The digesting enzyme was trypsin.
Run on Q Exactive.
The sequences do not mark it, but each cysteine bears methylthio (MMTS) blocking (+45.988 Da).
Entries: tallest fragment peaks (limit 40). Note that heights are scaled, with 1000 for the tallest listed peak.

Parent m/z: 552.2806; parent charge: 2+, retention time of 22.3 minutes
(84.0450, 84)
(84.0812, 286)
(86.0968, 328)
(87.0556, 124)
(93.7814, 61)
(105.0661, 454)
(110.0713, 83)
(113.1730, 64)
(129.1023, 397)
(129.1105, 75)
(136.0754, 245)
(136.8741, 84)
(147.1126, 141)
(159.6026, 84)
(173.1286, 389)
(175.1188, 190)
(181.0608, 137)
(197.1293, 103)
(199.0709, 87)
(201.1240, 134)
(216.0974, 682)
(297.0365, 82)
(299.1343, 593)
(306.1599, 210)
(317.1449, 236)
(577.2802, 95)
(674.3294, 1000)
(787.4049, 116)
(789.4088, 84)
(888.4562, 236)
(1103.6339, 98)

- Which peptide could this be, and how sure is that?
  SQTLPAAEMR 99%

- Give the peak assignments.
  Imm-E-H2O = 84.0450; Imm-L/I = 86.0968; y1 = 175.1188; b2-NH3 = 199.0709; b2 = 216.0974; b3-H2O = 299.1343; y2 = 306.1599; b3 = 317.1449; y5 = 577.2802; y6 = 674.3294; y7 = 787.4049; y8 = 888.4562

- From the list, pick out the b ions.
  b2 and b3.